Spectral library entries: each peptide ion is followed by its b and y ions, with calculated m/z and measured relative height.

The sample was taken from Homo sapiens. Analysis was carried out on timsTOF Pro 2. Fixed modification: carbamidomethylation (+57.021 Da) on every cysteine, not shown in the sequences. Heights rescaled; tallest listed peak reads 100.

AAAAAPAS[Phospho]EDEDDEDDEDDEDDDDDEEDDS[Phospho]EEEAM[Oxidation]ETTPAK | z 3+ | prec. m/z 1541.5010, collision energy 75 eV
218.150 38 y2
285.156 71 b4
315.203 100 y3
356.193 43 b5
416.250 59 y4
453.246 44 b6
517.298 56 y5
524.283 31 b7
646.341 48 y6
691.281 31 b8
793.376 38 y7
820.324 19 b9
824.800 36 y14^2
864.413 39 y8
889.322 30 y15^2
935.351 11 b10
993.456 34 y9
1011.356 29 y17^2
1064.393 24 b11
1122.498 36 y10
1179.420 19 b12
1183.897 26 y20^2
1241.410 34 y21^2
1251.541 11 y11
1294.447 64 b13
1363.445 31 y23^2
1418.539 10 y12
1420.958 22 y24^2
1423.490 15 b14
1485.480 22 y25^2
1533.566 15 y13
1538.517 6 b15
1542.993 24 y26^2
1600.507 31 y27^2
1648.593 26 y14
1653.544 10 b16
1665.028 23 y28^2
1722.541 31 y29^2
1780.055 12 y30^2
1782.586 16 b17
1897.613 10 b18

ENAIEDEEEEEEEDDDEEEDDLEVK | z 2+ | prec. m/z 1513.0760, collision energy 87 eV
244.093 31 b2
246.181 19 y2
315.130 100 b3
375.224 17 y3
428.214 30 b4
488.308 29 y4
557.257 19 b5
603.335 35 y5
672.284 13 b6
718.362 29 y6
801.326 11 b7
847.404 25 y7
930.369 8 b8
976.447 12 y8
1059.411 9 b9
1105.490 16 y9
1188.454 3 b10
1220.516 8 y10
1317.496 8 b11
1335.543 5 y11
1446.539 4 b12
1450.570 6 y12
1575.582 5 b13
1579.613 6 y13
1690.609 1 b14
1708.656 7 y14
1805.635 5 b15
1837.698 5 y15
1920.662 3 b16
1966.741 5 y16

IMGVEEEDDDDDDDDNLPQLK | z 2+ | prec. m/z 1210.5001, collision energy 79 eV
245.132 76 b2
260.197 100 y2
302.153 47 b3
388.255 36 y3
401.222 59 b4
485.308 92 y4
598.392 47 y5
712.435 71 y6
827.462 9 y7
942.489 23 y8
1057.516 34 y9
1133.430 34 b10
1172.543 11 y10
1248.457 22 b11
1287.570 39 y11
1402.597 46 y12
1478.511 60 b13
1517.624 23 y13
1822.608 20 b16
1890.736 35 y16
1935.692 20 b17

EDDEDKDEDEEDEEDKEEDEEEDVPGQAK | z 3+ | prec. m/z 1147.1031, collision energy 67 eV
403.230 100 y4
500.283 56 y5
599.351 68 y6
604.173 73 b5
843.421 71 y8
1091.365 15 b9

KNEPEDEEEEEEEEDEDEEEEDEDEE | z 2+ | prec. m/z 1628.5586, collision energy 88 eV
243.145 43 b2
277.103 39 y2
372.188 44 b3
392.130 100 y3
469.241 28 b4
521.173 52 y4
598.283 69 b5
636.200 82 y5
713.310 40 b6
765.242 86 y6
842.353 33 b7
894.285 39 y7
971.395 30 b8
1023.327 44 y8
1100.438 69 b9
1152.370 17 y9
1229.480 34 b10
1358.523 29 b11
1396.439 6 y11
1487.566 51 b12
1511.466 15 y12
1616.608 26 b13
1640.509 21 y13
1745.651 12 b14
1860.678 20 b15
1898.594 36 y15
1989.720 21 b16

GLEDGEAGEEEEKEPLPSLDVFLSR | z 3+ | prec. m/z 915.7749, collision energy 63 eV
171.113 60 b2
300.155 71 b3
375.235 43 y3
415.182 39 b4
472.204 69 b5
517.287 83 y9^2
522.303 66 y4
601.246 42 b6
621.372 94 y5
622.356 54 y11^2
672.284 37 b7
736.399 33 y6
750.925 55 y13^2
751.810 55 b14^2
800.336 50 b15^2
815.446 52 y14^2
849.483 26 y7
858.348 35 b9
879.967 56 y15^2
936.515 45 y8
944.489 39 y16^2
1009.010 34 y17^2
1033.568 100 y9
1037.521 88 y18^2
1073.039 45 y19^2
1112.511 18 b21^2
1116.433 17 b11
1146.652 62 y10
1166.071 38 y21^2
1223.585 19 y22^2
1243.704 34 y11
1288.106 73 y23^2
1372.747 23 y12
1373.570 38 b13
1502.613 15 b14
1712.750 58 b16

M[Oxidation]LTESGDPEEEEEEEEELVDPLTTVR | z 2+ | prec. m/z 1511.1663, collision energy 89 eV
375.235 29 y3
476.283 100 y4
491.217 35 b4
686.420 18 y6
750.297 39 b7
801.446 42 y7
1013.599 7 y9

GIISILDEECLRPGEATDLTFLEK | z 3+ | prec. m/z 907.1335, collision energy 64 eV
276.155 43 y2
284.197 59 b3
371.229 48 b4
389.239 73 y3
484.313 35 b5
536.308 66 y4
597.397 53 b6
612.311 86 y11^2
637.356 28 y5
738.888 42 y13^2
750.440 48 y6
841.467 77 b8
865.467 9 y7
875.446 84 y15^2
939.967 54 y16^2
1004.488 56 y17^2
1037.551 63 y9
1062.002 88 y18^2
1092.546 72 b20^2
1118.544 92 y19^2
1175.086 58 y20^2
1218.602 100 y21^2
1275.144 62 y22^2
1320.668 38 y12
1399.725 11 b12
1476.769 38 y13

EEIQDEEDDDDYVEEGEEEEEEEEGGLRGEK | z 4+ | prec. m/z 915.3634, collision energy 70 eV
259.092 70 b2
276.155 22 y2
333.177 91 y3
358.706 39 y7^2
372.177 29 b3
489.278 13 y4
500.235 45 b4
552.270 34 y10^2
602.362 9 y5
615.262 38 b5
616.791 43 y11^2
659.383 38 y6
681.313 41 y12^2
716.405 35 y7
744.305 32 b6
745.834 32 y13^2
810.355 63 y14^2
845.448 40 y8
873.347 14 b7
874.876 33 y15^2
903.387 38 y16^2
967.909 17 y17^2
974.490 11 y9
988.374 32 b8
1032.430 100 y18^2
1081.964 51 y19^2
1103.401 21 b9
1103.533 28 y10
1163.496 19 y20^2
1218.428 24 b10
1232.575 16 y11
1333.455 30 b11
1361.618 32 y12
1393.550 10 y24^2
1490.661 27 y13
1496.518 29 b12
1595.587 10 b13
1619.703 28 y14
1748.746 16 y15
1805.767 9 y16